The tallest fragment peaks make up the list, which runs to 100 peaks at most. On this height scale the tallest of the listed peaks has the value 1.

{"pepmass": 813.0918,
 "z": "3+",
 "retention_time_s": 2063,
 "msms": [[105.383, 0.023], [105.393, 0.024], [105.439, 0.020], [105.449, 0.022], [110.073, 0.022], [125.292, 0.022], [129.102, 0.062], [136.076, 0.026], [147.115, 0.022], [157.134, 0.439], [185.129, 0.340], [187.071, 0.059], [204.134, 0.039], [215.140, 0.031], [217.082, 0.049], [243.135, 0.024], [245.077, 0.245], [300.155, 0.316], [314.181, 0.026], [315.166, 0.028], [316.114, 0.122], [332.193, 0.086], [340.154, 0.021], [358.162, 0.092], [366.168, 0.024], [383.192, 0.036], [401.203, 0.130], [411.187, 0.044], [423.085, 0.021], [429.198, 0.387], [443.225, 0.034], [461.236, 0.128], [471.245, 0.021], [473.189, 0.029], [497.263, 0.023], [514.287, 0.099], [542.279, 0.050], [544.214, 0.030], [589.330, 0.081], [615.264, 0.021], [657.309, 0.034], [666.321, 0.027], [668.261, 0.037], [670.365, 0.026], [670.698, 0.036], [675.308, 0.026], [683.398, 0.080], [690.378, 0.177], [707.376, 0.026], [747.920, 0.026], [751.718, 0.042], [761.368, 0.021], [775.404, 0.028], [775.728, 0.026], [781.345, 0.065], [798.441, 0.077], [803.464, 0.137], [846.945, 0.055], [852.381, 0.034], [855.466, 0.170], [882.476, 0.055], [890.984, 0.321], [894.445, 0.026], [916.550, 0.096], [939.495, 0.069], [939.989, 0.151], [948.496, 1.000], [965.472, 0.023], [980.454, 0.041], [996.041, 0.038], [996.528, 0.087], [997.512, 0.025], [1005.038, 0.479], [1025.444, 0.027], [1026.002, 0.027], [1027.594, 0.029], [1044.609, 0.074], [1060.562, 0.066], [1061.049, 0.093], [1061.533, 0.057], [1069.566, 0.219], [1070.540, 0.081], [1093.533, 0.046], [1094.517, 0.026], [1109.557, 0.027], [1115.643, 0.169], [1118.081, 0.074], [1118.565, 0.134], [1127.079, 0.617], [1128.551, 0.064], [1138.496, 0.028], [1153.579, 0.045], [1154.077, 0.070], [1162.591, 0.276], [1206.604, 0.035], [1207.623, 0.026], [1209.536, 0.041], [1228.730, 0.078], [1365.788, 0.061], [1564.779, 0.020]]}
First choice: LADEIDANTEHLAQLLTKEQGK
How sure: 0.99
Modified residues: none
Formula: C104H173N29O38
Mass error: +1.6 ppm
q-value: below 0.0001
Observed mass: 2436.254 Da
Residues whose order the peaks leave open: none
Assigned peaks:
110.07 imm. H
129.10 y1-H2O
147.12 y1
157.13 a2
185.13 b2
187.07 int(AD)
204.13 y2
215.14 int(LT)
217.08 int(DE-CO)
243.14 int(EI)
245.08 int(DE)
300.16 b3
314.18 y3-H2O
315.17 y3-NH3
316.11 int(ADE)
332.19 y3
358.16 int(DEI)
401.20 a4
411.19 b4-H2O
429.20 b4
443.23 y4-H2O
461.24 y4
473.19 int(DEID)
514.29 y9-NH3 2+
542.28 b5
589.33 y5
657.31 b6
683.40 y12 2+
690.38 y6
747.92 y13 2+
751.72 y20 3+
761.37 b14 2+
798.44 y14 2+
803.46 y7
846.95 y15-NH3 2+
855.47 y15 2+
882.48 y16-NH3 2+
890.98 y16 2+
916.55 y8
939.50 y17-H2O 2+
939.99 y17-NH3 2+
948.50 y17 2+
996.04 y18-H2O 2+
996.53 y18-NH3 2+
1005.04 y18 2+
1044.61 y9
1060.56 y19-H2O 2+
1061.05 y19-NH3 2+
1069.57 y19 2+
1115.64 y10
1118.08 y20-H2O 2+
1118.57 y20-NH3 2+
1127.08 y20 2+
1153.58 y21-H2O 2+
1154.08 y21-NH3 2+
1162.59 y21 2+
1209.54 b11
1228.73 y11
1365.79 y12

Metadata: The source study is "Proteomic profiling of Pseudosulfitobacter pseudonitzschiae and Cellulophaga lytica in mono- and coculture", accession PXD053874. The study covers Cellulophaga lytica and Pseudosulfitobacter pseudonitzschiae. Sample conditions: material: cells from agar colonies; medium: RMAR agar (1.2% agar). The peptides come from proteins digested with trypsin. Spectra were recorded on Orbitrap Exploris 480 using HCD fragmentation.